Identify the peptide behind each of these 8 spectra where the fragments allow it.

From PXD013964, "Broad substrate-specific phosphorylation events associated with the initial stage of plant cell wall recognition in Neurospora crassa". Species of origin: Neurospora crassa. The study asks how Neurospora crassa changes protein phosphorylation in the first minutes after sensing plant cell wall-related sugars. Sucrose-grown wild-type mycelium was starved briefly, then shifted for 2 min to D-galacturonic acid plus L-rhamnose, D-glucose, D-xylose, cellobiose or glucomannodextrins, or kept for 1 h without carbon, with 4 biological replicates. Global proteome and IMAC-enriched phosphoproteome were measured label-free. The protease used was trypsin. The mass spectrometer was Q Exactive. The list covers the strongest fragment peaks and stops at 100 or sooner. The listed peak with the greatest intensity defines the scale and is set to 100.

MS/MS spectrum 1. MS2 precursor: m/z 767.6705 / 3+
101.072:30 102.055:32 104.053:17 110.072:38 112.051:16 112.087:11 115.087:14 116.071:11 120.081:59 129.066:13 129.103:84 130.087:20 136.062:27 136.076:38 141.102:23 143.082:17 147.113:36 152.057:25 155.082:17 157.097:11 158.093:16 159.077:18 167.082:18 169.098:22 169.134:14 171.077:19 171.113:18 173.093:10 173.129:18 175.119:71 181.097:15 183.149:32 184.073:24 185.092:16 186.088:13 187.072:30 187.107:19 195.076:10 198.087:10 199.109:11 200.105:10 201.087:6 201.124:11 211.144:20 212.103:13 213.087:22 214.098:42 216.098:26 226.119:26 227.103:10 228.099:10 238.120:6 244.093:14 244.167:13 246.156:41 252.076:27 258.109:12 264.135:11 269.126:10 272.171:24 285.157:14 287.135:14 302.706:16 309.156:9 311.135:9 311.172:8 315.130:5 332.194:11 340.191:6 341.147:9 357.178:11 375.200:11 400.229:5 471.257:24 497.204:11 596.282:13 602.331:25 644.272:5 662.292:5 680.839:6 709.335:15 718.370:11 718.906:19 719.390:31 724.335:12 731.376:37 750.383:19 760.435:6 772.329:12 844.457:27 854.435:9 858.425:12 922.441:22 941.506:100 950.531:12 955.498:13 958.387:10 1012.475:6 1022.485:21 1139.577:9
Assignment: S(ph)TTGGEFGAGEANTPLENLEAR
ID confidence: 0.50
Alternative assignments: ST(ph)TGGEFGAGEANTPLENLEAR, probability 0.25; STT(ph)GGEFGAGEANTPLENLEAR, probability 0.10; STTGGEFGAGEANT(ph)PLENLEAR, probability 0.05
These differ only in where the modification sits.
Peak assignments (best match):
102.055,imm E
112.087,imm R-NH3
120.081,imm F
158.093,y1-NH3
171.077,b2-H3PO4
175.119,y1
186.088,internal GAG
198.087,internal TGG-H2O
216.098,internal TGG
244.093,internal GGE
246.156,y2
258.109,internal AGE
269.126,internal ANT-H2O
287.135,internal ANT
315.130,internal EAN
357.178,y6-H2O^2
375.200,y3
471.257,y8^2
602.331,y5
731.376,y6
844.457,y7
941.506,y8
1139.577,y10-NH3

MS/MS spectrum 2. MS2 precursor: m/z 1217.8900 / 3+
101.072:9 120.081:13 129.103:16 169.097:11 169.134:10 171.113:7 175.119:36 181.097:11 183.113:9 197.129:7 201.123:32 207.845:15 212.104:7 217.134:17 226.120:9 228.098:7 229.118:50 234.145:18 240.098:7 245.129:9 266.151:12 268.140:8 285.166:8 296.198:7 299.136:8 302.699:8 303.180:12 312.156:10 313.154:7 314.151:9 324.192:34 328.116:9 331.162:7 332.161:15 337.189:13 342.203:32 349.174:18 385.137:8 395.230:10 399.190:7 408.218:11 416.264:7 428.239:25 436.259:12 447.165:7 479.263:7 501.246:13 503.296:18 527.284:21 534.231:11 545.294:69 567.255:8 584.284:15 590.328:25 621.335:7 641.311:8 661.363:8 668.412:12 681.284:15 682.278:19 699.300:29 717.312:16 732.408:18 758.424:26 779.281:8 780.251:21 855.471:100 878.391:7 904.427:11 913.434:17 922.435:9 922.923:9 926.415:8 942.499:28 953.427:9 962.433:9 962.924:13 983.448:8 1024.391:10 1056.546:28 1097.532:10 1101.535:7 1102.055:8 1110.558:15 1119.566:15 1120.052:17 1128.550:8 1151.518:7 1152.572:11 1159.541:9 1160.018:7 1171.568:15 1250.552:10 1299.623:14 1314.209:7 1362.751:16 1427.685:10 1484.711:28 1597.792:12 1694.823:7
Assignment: QRTDT(ph)DPFGPDDSLTGSAILGGAQDNSPPASSLQR
ID confidence: 0.40
Alternative assignments: QRT(ph)DTDPFGPDDSLTGSAILGGAQDNSPPASSLQR, probability 0.30; QRTDTDPFGPDDS(ph)LTGSAILGGAQDNSPPASSLQR, probability 0.10; QRTDTDPFGPDDSLTGS(ph)AILGGAQDNSPPASSLQR, probability 0.05
These differ only in where the modification sits.
Peak assignments (best match):
101.072,a1
120.081,imm F
175.119,y1
266.151,internal PPA
268.140,b2-NH3
285.166,b2
299.136,internal NSP
303.180,y2
328.116,internal PDD
385.137,internal GPDD
416.264,y3
428.239,y8^2
501.246,b4
503.296,y4
584.284,b5-H3PO4
590.328,y5
641.311,y12-H2O^2
661.363,y6
699.300,b6-H3PO4
758.424,y7
779.281,b6-H2O
780.251,b6-NH3
855.471,y8
942.499,y9
1024.391,b8-NH3
1056.546,y10
1171.568,y11
1299.623,y12
1427.685,y14
1484.711,y15
1597.792,y16

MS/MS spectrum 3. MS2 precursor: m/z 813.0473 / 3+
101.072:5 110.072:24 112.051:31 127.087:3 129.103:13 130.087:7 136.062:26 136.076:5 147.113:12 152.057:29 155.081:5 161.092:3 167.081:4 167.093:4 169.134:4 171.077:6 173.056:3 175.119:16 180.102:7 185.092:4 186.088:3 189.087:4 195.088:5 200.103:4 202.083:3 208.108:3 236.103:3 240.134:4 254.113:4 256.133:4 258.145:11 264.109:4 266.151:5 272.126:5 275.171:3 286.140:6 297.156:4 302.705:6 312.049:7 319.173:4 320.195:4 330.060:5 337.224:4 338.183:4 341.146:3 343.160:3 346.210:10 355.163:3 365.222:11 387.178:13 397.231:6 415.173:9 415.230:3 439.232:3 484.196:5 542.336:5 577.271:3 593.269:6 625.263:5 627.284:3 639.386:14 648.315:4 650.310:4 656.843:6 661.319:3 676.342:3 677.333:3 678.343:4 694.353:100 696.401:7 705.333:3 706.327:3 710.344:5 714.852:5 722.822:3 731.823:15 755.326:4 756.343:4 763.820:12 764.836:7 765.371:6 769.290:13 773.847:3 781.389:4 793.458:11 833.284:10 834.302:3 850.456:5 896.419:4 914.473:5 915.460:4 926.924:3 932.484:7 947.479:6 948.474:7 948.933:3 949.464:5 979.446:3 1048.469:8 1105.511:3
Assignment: DGLGPEQHVNGTGQSS(ph)PGPPVAQK
ID confidence: 0.60
Alternative assignments: DGLGPEQHVNGTGQS(ph)SPGPPVAQK, probability 0.25
These differ only in where the modification sits.
Peak assignments (best match):
101.072,imm Q
110.072,imm H
129.103,y1-H2O
130.087,y1-NH3
147.113,y1
173.056,b2
258.145,a3
275.171,y2
286.140,b3
320.195,y6^2
343.160,b4
346.210,y3
397.231,y8^2
542.336,y5
639.386,y6
696.401,y7
773.847,b16-H3PO4^2
793.458,y8

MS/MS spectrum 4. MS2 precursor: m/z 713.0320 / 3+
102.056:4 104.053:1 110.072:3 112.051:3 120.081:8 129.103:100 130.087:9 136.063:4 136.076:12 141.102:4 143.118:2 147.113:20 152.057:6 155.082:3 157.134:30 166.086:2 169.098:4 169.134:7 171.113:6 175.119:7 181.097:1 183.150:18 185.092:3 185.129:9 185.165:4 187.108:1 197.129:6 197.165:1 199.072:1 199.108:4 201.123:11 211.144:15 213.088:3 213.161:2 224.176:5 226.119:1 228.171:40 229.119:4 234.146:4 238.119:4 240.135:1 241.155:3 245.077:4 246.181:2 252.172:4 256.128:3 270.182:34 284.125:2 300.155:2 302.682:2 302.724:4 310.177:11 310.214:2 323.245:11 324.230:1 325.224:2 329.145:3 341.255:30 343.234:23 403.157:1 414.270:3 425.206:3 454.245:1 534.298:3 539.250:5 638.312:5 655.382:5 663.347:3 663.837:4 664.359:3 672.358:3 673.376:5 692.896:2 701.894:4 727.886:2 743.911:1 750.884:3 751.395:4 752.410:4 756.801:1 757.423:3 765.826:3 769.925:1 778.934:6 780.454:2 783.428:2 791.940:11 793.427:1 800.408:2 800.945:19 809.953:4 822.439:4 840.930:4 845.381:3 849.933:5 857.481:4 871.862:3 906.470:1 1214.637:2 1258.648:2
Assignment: VKIPTGPAATS(ph)RPVS(ph)TAPVK
ID confidence: 0.30
Alternative assignments: VKIPTGPAATS(ph)RPVST(ph)APVK, probability 0.20; VKIPTGPAAT(ph)SRPVS(ph)TAPVK, probability 0.15; VKIPTGPAAT(ph)SRPVST(ph)APVK, probability 0.10
These differ only in where the modification sits.
Peak assignments (best match):
129.103,y1-H2O
130.087,y1-NH3
147.113,y1
211.144,b2-NH3
226.119,internal GPA
228.171,b2
238.119,internal PTG-H2O
240.135,internal PAA
246.181,y2
256.128,internal PTG
270.182,b5^2
323.245,b3-H2O
324.230,b3-NH3
325.224,y3-H2O
341.255,b3
343.234,y3
414.270,y4
750.884,y15-H3PO4^2
849.933,y17-H3PO4^2
906.470,y18-H3PO4^2

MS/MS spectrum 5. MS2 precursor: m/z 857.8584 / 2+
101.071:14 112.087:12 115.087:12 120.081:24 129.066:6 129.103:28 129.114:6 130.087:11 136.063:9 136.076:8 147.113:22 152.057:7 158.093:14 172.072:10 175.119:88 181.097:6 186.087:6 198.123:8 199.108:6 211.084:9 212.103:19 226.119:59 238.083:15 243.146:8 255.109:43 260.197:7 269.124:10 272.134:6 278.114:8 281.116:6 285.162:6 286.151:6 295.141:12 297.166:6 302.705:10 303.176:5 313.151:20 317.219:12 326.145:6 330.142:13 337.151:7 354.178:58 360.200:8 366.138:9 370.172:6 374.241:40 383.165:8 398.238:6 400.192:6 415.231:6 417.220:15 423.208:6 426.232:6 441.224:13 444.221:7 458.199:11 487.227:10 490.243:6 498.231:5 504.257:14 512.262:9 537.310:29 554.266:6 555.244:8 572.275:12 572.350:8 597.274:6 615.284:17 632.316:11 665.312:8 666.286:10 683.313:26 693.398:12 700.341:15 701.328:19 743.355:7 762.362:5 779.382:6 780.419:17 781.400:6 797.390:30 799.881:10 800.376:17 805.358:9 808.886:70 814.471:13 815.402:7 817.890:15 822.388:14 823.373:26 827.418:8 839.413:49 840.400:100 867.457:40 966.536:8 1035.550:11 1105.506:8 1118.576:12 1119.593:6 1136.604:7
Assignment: NGT(ph)QTS(ph)VSSGVYGGLK
ID confidence: 0.50
Alternative assignments: NGT(ph)QT(ph)SVSSGVYGGLK, probability 0.35; NGTQT(ph)S(ph)VSSGVYGGLK, probability 0.10
These differ only in where the modification sits.
Peak assignments (best match):
101.071,imm Q
129.103,y1-H2O
130.087,y1-NH3
136.076,imm Y
147.113,y1
172.072,b2
255.109,b3-H3PO4
260.197,y2
317.219,y3
374.241,y4
383.165,b4-H3PO4
537.310,y5
693.398,y7
780.419,y8
867.457,y9
966.536,y10
1035.550,y11-H3PO4
1136.604,y12-H3PO4

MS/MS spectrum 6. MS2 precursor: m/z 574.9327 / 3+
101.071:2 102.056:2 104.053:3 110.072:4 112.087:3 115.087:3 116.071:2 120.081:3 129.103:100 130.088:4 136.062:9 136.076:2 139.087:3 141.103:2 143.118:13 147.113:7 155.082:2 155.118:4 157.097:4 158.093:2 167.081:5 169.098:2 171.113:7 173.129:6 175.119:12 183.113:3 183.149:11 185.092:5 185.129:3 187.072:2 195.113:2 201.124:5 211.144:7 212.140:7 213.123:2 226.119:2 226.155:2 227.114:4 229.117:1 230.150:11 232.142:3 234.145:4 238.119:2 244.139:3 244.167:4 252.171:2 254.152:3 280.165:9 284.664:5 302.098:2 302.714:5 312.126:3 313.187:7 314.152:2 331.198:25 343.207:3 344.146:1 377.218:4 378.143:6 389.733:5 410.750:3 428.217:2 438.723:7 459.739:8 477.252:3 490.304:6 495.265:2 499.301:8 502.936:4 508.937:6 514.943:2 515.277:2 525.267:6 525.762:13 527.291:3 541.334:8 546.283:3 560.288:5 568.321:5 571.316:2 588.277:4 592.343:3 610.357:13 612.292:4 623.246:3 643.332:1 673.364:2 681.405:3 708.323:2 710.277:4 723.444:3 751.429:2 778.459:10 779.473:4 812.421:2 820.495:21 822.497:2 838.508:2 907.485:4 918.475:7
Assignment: AVVEDEGISLSPDS(ph)PK
ID confidence: 0.85
Peak assignments:
102.056,imm E
129.103,y1-H2O
130.088,y1-NH3
143.118,a2
147.113,y1
157.097,y3-H3PO4^2
171.113,b2
226.155,y2-H2O
244.167,y2
252.171,b3-H2O
312.126,y5^2
313.187,y3-H3PO4
428.217,y4-H3PO4
525.267,y5-H3PO4
623.246,y5
710.277,y6
812.421,y8-H3PO4

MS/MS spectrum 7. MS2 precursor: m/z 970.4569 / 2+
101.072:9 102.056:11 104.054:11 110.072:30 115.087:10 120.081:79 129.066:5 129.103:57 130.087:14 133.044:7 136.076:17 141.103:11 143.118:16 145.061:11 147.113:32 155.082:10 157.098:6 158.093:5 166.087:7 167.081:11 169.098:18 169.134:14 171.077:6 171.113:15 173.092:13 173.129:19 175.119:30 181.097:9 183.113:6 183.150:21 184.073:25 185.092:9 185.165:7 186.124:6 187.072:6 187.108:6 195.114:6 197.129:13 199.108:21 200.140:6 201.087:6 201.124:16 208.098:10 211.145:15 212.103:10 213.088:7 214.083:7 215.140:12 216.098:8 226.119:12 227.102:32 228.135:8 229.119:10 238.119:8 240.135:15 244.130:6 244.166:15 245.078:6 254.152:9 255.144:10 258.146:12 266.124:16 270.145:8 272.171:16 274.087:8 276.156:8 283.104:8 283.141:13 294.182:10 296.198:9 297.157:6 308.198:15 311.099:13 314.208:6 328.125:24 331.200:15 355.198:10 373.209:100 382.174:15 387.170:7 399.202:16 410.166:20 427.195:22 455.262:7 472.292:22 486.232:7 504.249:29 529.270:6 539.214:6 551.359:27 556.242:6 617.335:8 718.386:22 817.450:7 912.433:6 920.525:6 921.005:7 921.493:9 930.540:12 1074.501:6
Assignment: SGS(ph)NVEENILVTLMPEK
ID confidence: 0.80
Alternative assignments: S(ph)GSNVEENILVTLMPEK, probability 0.20
These differ only in where the modification sits.
Peak assignments (best match):
102.056,imm E
104.054,imm M
129.103,y1-H2O
130.087,y1-NH3
145.061,b2
147.113,y1
214.083,b3-H3PO4
258.146,y2-H2O
276.156,y2
296.198,internal LVT-H2O
314.208,internal LVT
328.125,b4-H3PO4
355.198,y3-H2O
373.209,y3
427.195,b5-H3PO4
504.249,y4
556.242,b6-H3PO4
617.335,y5
718.386,y6
817.450,y7
930.540,y8

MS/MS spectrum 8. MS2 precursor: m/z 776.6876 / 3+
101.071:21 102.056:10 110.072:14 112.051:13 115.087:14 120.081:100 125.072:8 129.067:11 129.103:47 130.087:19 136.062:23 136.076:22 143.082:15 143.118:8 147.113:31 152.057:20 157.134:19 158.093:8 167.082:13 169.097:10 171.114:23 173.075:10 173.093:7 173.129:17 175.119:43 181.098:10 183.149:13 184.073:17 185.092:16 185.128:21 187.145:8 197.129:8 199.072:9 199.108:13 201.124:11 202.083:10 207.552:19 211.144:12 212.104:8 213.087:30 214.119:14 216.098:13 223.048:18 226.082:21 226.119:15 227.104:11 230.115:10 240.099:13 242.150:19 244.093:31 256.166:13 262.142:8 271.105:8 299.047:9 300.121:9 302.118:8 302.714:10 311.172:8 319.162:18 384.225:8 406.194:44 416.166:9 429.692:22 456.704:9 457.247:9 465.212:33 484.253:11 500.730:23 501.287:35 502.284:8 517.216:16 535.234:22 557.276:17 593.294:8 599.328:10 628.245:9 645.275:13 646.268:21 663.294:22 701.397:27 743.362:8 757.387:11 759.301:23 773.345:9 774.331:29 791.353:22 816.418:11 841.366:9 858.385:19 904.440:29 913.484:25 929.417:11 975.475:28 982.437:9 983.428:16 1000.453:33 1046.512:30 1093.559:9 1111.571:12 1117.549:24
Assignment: S(ph)MTNTGANVAALAAALQQESGDK
ID confidence: 0.70
Alternative assignments: SMT(ph)NTGANVAALAAALQQESGDK, probability 0.15; SMTNT(ph)GANVAALAAALQQESGDK, probability 0.10
These differ only in where the modification sits.
Peak assignments (best match):
101.071,imm Q
102.056,imm E
129.103,y1-H2O
130.087,y1-NH3
147.113,y1
212.104,internal TGA-H2O
214.119,internal AAA
230.115,internal TGA
242.150,internal VAA
256.166,internal AAL
262.142,y2
299.047,b2
302.118,b3-H3PO4
319.162,y3
384.225,internal AALQ
406.194,y4
535.234,y5
646.268,y6-NH3
663.294,y6
773.345,y7-H2O
774.331,y7-NH3
791.353,y7
858.385,b9-H3PO4
904.440,y8
929.417,b10-H3PO4
975.475,y9
1000.453,b11-H3PO4
1046.512,y10
1117.549,y11